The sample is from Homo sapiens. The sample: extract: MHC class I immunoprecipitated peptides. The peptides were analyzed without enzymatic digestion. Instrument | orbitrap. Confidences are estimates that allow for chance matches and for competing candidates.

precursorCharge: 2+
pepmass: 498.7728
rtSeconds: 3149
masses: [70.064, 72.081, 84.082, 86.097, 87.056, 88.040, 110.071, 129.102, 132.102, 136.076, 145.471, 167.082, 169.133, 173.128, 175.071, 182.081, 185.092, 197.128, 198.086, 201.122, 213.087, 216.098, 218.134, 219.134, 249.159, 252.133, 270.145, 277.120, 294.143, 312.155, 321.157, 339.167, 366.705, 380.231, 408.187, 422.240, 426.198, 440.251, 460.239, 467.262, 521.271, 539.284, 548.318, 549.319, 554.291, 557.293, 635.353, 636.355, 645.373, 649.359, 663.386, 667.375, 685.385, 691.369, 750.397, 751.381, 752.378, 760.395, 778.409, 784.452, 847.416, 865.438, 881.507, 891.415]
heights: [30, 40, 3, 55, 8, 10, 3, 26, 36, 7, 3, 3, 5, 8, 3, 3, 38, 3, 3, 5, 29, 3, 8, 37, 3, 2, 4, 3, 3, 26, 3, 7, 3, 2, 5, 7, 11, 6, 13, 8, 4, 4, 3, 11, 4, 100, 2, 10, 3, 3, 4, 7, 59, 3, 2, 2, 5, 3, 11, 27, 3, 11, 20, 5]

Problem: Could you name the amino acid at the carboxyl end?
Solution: The residue is leucine or isoleucine (L/I).

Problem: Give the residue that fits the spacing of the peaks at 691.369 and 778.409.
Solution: Gap: 87.040 | Match: serine (S) | Residue mass: 87.032

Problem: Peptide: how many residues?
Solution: The peptide has 10 residues.

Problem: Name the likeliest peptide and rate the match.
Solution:
#1 DPVKPPGSSL - firm, 99%

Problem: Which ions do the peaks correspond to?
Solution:
  70.064 imm. P
  72.081 imm. V
  84.082 imm. K-NH3
  86.097 imm. L/I
  88.040 a(1)
  132.102 y(1)
  169.133 int(PV-CO)
  175.071 int(SS)
  185.092 a(2)
  197.128 int(PV)
  201.122 y(2)-H2O
  213.087 b(2)
  219.134 y(2)
  252.133 int(PPG)
  294.143 b(3)-H2O
  312.155 b(3)
  339.167 int(PPGS)
  380.231 int(KPPG)
  422.240 b(4)-H2O
  426.198 int(PPGSS)
  440.251 b(4)
  460.239 y(5)
  539.284 y(6)-H2O
  557.293 y(6)
  663.386 a(7)
  667.375 y(7)-H2O
  685.385 y(7)
  691.369 b(7)
  760.395 b(8)-H2O
  778.409 b(8)
  784.452 y(8)
  865.438 b(9)
  881.507 y(9)

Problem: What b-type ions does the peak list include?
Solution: b2, b3, b4, b7, b8 and b9.